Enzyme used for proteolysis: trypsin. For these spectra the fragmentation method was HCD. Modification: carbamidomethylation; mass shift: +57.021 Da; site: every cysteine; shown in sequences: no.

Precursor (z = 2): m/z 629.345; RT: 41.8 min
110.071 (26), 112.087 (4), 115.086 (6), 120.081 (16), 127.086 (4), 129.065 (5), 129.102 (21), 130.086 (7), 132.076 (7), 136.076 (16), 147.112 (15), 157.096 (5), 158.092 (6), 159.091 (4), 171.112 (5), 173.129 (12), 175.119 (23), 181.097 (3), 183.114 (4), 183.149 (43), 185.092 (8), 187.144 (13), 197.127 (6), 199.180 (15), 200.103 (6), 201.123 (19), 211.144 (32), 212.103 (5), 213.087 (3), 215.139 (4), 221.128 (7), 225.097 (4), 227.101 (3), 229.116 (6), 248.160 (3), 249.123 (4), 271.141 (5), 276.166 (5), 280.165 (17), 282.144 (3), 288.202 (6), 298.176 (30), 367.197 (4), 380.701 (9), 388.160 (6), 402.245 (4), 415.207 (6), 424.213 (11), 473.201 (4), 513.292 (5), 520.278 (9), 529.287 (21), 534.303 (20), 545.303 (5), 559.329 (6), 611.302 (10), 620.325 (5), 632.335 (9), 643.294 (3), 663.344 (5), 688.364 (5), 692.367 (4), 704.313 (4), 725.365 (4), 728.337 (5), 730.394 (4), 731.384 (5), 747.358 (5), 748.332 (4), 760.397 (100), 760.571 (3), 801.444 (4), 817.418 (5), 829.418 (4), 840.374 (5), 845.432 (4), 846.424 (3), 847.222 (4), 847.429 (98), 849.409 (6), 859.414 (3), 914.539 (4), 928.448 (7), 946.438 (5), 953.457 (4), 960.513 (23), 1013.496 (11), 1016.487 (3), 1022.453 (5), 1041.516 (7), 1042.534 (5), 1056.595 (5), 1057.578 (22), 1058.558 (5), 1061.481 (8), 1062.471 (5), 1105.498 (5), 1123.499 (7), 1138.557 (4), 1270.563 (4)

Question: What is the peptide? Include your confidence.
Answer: LSPLSPEPVYR
Match probability: 99%
Lower-ranked matches: none in contention

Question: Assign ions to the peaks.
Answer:
| m/z | ion |
|---|---|
| 175.119 | y1 |
| 534.303 | y4 |
| 663.344 | y5 |
| 760.397 | y6 |
| 380.701 | y6^2+ |
| 847.429 | y7 |
| 960.513 | y8 |
| 529.287 | y9^2+ |
| 201.123 | b2 |
| 298.176 | b3 |
| 158.092 | y1-NH3 |
| 829.418 | y7-H2O |
| 520.278 | y9-H2O^2+ |
| 183.114 | b2-H2O |
| 280.165 | b3-H2O |
| 173.129 | a2 |
| 157.096 | internal SP-CO |
| 183.149 | internal PL-CO |
| 185.092 | internal SP |
| 197.127 | internal PV |
| 211.144 | internal PL |
| 227.101 | internal PE |
| 112.087 | imm R-NH3 |
| 136.076 | imm Y |

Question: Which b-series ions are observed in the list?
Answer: b2 and b3.